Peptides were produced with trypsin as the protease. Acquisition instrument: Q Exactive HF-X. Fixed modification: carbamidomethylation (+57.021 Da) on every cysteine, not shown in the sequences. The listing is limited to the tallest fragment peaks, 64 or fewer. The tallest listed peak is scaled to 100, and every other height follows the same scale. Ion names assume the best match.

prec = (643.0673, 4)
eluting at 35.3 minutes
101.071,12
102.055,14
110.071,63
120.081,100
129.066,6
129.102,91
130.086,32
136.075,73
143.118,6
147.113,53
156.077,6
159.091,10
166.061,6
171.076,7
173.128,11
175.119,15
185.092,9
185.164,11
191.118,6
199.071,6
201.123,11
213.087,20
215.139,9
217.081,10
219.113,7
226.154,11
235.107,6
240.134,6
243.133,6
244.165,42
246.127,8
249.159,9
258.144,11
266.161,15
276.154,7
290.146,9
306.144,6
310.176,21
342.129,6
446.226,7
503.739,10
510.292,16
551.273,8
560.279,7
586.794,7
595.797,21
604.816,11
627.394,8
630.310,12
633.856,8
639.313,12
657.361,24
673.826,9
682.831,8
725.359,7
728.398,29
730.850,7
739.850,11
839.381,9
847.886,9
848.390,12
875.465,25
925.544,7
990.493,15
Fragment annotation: 147.113 (y1) | 310.176 (y2) | 510.292 (y4) | 657.361 (y5) | 728.398 (y6) | 875.465 (y7) | 990.493 (y8) | 266.161 (b2) | 725.359 (b7) | 503.739 (b10(2+)) | 560.279 (b11(2+)) | 595.797 (b12(2+)) | 639.313 (b13(2+)) | 682.831 (b14(2+)) | 739.850 (b15(2+)) | 847.886 (b17(2+)) | 129.102 (y1-H2O) | 130.086 (y1-NH3) | 551.273 (b11-H2O(2+)) | 586.794 (b12-H2O(2+)) | 630.310 (b13-H2O(2+)) | 673.826 (b14-H2O(2+)) | 730.850 (b15-H2O(2+)) | 839.381 (b17-NH3(2+)) | 173.128 (SL-CO internal) | 191.118 (FA-CO internal) | 199.071 (TD-H2O internal) | 201.123 (SL internal) | 217.081 (TD internal) | 219.113 (FA internal) | 235.107 (FS internal) | 306.144 (AFS internal) | 110.071 (imm(H)) | 120.081 (imm(F)) | 136.075 (imm(Y)) | 848.390 (b17(2+) iso1)
Candidate sequences: {"HKGTSVDGHSLASSNTDFAFSLYK": "90%"}
PTMs: none; Chemical formula: C113H169N31O38; Precursor error: +6.1 ppm; Explained intensity: 73%; Cleavages seen: 15 of 23; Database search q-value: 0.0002; Measured neutral mass: 2568.240 Da; Order not fixed by the main ion series: H1-K2, G3-D7, G8-S10, S21-L22